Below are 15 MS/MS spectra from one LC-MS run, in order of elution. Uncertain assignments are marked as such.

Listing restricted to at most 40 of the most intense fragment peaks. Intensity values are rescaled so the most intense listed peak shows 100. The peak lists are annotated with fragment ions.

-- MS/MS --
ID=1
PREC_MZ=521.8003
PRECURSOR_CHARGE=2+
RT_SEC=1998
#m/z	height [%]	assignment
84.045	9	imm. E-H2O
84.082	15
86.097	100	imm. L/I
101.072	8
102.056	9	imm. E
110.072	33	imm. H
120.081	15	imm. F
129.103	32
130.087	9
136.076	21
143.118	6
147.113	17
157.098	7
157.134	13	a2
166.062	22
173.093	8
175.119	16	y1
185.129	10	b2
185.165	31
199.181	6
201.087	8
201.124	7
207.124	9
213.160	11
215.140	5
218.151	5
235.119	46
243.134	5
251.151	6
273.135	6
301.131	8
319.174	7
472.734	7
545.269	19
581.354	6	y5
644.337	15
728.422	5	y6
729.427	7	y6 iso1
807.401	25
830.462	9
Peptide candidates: {"LAEFGLVHR with an M+1 precursor": "70%", "something unlisted": "30%"}

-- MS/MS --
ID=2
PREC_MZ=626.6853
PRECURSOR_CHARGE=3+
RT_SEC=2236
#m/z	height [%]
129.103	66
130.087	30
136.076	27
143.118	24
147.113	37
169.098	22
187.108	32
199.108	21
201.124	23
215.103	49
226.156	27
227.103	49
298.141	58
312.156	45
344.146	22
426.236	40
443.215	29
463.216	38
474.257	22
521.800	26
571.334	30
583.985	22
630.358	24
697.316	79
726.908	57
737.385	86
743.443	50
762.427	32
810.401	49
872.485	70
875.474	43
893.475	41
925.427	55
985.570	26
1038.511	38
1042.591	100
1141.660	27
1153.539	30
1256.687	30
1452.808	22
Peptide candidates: unassigned

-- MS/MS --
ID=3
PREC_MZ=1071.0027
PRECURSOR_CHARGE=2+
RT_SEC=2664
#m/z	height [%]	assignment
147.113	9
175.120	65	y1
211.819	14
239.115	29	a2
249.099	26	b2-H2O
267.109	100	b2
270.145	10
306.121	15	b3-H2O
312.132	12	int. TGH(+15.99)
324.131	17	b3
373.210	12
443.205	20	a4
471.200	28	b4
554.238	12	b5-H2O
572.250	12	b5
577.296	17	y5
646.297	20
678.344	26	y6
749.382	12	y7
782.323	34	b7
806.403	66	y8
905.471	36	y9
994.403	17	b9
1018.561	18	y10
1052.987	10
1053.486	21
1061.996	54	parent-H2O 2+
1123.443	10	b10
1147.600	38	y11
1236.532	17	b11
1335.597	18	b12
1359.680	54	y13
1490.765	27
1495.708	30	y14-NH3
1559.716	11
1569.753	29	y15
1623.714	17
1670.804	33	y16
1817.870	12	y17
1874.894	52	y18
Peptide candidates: {"HEGFTGH(+15.99)PDEIVGATSSLDR": "75%", "something unlisted": "25%"}

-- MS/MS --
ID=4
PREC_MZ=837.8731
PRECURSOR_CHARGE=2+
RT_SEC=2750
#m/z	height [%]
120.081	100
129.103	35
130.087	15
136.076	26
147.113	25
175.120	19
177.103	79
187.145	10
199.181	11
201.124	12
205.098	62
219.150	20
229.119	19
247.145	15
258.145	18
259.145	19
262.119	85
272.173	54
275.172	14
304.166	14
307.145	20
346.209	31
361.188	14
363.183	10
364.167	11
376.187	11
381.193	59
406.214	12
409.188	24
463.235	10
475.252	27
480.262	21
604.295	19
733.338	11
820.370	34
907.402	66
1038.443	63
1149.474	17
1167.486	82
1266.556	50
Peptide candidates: not identified

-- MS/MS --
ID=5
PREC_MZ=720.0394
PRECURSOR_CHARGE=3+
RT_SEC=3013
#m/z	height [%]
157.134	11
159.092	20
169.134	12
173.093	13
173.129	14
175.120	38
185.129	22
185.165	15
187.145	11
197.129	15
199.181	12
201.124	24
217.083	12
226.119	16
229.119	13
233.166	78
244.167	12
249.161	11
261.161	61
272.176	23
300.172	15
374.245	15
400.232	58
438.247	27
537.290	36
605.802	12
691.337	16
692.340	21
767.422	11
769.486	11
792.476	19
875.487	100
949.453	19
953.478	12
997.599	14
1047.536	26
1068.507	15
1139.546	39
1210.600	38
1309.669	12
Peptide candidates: no confident match

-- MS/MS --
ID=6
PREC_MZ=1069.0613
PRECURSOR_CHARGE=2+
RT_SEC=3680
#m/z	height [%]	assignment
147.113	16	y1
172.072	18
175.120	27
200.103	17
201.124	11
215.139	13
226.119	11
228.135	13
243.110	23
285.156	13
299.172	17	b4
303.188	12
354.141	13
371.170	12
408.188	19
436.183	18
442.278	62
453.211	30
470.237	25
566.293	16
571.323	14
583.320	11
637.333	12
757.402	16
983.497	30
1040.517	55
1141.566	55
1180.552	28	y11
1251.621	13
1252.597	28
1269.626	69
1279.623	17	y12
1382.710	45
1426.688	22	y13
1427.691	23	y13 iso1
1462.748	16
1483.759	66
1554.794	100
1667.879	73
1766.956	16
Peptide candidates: {"LAGGVAQIFVGAATESEMKEK with an M+1 precursor": "85%", "something unlisted": "15%"}
Elemental formula: C93H154N24O31S | Explained intensity: 11% | Bonds covered: 5 of 20

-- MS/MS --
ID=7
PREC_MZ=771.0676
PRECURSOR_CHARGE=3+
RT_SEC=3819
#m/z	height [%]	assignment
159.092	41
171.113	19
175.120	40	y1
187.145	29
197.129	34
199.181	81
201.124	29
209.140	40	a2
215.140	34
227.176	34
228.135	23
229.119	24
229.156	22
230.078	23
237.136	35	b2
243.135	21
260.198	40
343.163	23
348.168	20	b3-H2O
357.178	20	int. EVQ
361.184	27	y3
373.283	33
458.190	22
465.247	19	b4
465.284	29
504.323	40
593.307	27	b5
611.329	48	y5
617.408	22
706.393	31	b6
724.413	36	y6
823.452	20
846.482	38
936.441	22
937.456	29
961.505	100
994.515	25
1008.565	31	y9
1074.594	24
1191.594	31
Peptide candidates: {"HVEVQIFGDNYGNIIHLGER with an M+1 precursor": "90%"}
Elemental formula: C103H156N30O31 | Explained intensity: 29% | Bonds covered: 9 of 19

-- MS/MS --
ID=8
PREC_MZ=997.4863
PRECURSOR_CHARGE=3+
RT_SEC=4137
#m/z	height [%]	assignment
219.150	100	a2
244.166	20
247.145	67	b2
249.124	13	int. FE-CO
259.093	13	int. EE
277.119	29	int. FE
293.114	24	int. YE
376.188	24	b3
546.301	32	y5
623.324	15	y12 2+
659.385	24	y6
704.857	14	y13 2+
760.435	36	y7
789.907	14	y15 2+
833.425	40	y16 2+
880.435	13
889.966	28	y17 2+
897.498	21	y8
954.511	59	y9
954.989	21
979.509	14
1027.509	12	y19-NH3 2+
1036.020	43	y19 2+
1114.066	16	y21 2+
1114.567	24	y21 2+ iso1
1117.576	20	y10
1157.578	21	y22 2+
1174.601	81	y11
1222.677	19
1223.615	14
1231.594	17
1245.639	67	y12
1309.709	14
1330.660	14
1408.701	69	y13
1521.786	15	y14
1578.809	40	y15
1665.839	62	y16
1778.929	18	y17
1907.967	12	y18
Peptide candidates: {"VFEEGNSGVYEISGLYAGYGHTLGNSLR with an M+1 precursor": "85%", "VFEEGN(+0.98)SGVYEISGLYAGYGHTLGNSLR": "10%"}
Elemental formula: C133H197N35O44 | Explained intensity: 88% | Bonds covered: 19 of 27

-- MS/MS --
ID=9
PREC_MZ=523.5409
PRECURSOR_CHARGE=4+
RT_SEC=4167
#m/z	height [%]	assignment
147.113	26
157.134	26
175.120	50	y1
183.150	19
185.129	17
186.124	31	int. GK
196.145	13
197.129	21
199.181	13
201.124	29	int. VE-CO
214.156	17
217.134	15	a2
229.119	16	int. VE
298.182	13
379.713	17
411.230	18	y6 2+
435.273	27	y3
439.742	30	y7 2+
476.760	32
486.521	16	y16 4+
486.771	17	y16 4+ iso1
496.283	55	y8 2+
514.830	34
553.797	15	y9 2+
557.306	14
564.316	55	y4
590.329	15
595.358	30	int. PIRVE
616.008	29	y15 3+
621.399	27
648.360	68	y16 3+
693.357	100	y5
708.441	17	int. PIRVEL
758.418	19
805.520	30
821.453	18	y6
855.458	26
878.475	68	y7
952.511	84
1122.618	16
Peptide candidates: {"FPIRVELEDLGKEEFLR with an M+1 precursor": "99%"}
Elemental formula: C96H152N24O28 | Explained intensity: 59% | Bonds covered: 10 of 16

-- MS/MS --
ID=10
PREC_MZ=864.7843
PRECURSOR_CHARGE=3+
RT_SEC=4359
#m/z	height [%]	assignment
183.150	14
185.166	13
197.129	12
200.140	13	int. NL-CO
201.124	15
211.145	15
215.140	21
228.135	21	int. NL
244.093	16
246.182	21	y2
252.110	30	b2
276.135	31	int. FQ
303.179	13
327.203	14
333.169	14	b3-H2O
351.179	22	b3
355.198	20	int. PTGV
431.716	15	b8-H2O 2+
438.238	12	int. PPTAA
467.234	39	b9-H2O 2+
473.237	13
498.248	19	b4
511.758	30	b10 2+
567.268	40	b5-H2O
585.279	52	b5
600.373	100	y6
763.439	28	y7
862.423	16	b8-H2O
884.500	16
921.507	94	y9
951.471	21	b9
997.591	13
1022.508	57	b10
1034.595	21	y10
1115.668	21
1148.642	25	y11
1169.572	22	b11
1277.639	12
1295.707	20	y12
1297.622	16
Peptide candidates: {"HNVFSPPTAAFQFNLGTYPTGVVK": "75%", "something unlisted": "25%"}

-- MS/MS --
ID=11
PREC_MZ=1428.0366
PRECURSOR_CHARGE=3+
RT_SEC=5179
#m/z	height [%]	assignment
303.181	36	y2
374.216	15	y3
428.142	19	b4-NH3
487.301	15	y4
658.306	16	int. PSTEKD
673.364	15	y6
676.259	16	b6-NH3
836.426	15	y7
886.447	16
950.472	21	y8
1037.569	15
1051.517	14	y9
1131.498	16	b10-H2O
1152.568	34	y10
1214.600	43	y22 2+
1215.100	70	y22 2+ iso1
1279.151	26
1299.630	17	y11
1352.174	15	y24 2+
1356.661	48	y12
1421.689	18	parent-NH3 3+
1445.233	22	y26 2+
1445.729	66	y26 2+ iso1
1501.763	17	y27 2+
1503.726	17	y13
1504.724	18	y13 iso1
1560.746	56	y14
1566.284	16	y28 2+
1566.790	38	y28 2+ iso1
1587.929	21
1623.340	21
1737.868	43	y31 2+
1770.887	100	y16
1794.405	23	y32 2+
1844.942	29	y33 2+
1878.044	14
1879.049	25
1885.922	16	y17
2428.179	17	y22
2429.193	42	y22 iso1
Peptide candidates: {"ENNSFTLDN(+0.98)IEISVFKPSTEKDPIGFGFTTNYGEIAQR with an M+2 precursor": "85%", "something unlisted": "15%"}
Elemental formula: C191H287N47O65 | Explained intensity: 87% | Bonds covered: 22 of 37

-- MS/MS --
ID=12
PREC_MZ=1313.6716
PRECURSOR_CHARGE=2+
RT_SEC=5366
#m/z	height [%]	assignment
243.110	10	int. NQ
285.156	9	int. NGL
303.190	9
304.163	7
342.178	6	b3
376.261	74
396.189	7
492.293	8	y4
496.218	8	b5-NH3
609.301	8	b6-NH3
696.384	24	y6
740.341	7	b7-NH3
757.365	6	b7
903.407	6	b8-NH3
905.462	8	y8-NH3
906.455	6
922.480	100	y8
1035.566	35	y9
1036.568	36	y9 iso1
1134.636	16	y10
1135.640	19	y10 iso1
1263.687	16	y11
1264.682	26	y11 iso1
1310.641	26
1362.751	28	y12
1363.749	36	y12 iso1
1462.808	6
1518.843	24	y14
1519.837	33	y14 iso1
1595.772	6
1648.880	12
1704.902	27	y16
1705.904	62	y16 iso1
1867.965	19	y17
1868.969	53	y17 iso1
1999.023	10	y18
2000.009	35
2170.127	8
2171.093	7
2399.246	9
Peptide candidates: {"VNQNGLMYGEGVVEVLPEGFGFLR with an M+2 precursor": "98%"}
Elemental formula: C119H182N30O35S | Explained intensity: 75% | Bonds covered: 12 of 23

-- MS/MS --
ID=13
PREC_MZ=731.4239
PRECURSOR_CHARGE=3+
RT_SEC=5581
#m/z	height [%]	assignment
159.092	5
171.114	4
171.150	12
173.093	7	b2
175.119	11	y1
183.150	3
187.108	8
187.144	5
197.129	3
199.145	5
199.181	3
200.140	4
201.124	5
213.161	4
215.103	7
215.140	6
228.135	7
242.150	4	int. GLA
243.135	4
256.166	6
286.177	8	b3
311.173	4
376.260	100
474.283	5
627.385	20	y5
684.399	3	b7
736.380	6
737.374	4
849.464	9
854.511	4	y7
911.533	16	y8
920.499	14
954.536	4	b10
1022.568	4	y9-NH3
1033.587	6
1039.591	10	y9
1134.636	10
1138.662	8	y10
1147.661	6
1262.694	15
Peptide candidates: {"TAIVEGLAQAVVQGNIPELLR with an M+1 precursor": "99%"}
Elemental formula: C97H167N27O30 | Explained intensity: 27% | Bonds covered: 10 of 20

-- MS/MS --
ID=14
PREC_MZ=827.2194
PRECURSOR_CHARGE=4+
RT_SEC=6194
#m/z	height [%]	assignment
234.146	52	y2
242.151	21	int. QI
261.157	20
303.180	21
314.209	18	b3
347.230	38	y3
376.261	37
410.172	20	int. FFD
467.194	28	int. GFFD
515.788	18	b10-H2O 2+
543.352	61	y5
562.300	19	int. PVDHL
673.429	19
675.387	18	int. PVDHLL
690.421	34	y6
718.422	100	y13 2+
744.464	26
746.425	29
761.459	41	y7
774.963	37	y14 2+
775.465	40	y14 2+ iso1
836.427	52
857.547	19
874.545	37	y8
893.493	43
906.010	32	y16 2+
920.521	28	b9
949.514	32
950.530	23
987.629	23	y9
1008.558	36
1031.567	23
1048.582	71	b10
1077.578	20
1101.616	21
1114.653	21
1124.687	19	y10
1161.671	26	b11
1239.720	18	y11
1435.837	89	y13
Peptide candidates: {"VLTVDLHAAQIQGFFDIPVDHLLAFPVLSK with an M+2 precursor": "90%"}
Elemental formula: C157H243N37O41 | Explained intensity: 67% | Bonds covered: 16 of 29

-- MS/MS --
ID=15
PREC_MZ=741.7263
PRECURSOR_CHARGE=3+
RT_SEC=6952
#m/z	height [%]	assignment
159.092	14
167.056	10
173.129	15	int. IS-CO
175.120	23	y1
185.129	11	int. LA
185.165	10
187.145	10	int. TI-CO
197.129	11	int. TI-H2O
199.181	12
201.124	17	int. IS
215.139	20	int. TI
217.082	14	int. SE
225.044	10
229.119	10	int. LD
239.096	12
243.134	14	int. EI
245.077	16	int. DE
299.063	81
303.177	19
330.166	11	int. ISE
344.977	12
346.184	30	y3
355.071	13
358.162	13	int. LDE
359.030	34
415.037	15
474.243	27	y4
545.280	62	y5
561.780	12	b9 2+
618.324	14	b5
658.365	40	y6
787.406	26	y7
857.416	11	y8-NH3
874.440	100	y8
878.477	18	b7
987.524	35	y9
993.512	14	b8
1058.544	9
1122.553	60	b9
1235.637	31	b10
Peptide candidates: {"KTIQM(+15.99)FLDEIISELAQGNR with an M+1 precursor": "99%"}
Elemental formula: C96H160N26O32S | Explained intensity: 73% | Bonds covered: 12 of 18

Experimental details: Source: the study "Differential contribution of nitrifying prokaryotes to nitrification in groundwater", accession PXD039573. Conditions of this sample: material: groundwater filter biomass (0.2 µm); setting: karstic carbonate rock aquifer groundwater; extract: phenol-chloroform protein extract, in-gel tryptic digest. Enzymatic digestion was performed using trypsin. MS2 spectra: HCD, acquired on Q Exactive HF.